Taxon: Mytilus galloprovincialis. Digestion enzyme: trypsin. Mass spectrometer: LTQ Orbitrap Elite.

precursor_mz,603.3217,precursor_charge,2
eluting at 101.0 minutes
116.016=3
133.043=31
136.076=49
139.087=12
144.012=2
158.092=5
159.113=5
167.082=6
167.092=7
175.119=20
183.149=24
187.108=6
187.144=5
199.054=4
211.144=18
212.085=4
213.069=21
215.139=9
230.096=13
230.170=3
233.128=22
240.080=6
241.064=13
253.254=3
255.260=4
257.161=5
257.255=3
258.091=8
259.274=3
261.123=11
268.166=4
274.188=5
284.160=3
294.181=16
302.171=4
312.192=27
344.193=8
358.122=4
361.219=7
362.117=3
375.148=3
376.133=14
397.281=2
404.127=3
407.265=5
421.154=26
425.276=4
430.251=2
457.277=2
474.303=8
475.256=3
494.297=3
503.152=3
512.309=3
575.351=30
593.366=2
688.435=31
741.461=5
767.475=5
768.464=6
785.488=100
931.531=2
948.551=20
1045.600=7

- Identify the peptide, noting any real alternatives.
  C[+57.0215]PYPLTISVR
Reliability: secure, 99%

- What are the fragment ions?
  785.488 is y7, 136.076 is immonium Y, 133.043 is a1, 688.435 is y6, 575.351 is y5, 312.192 is int(PLT), 421.154 is b3, 183.149 is int(PL-CO), 233.128 is int(PY-CO), 948.551 is y8, 175.119 is y1, 211.144 is int(PL), 294.181 is int(PLT-H2O), 230.096 is a2, 261.123 is int(PY), 215.139 is int(LT), 258.091 is b2, 474.303 is y4, 344.193 is y3-NH3, 361.219 is y3, 1045.600 is y9, 187.108 is int(SV), 768.464 is y7-NH3, 240.080 is b2-H2O, 158.092 is y1-NH3, 257.161 is y2-NH3, 767.475 is y7-H2O, 159.113 is int(SV-CO), 187.144 is int(LT-CO), 274.188 is y2, 302.171 is int(TIS), 425.276 is int(PLTI), 512.309 is int(PLTIS), 284.160 is int(TIS-H2O), 475.256 is int(YPLT), 931.531 is y8-NH3, 457.277 is y4-NH3

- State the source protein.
  SUEL-type lectin domain-containing protein (MGAL_10B065918, A0A8B6CG91), residues 36 to 45.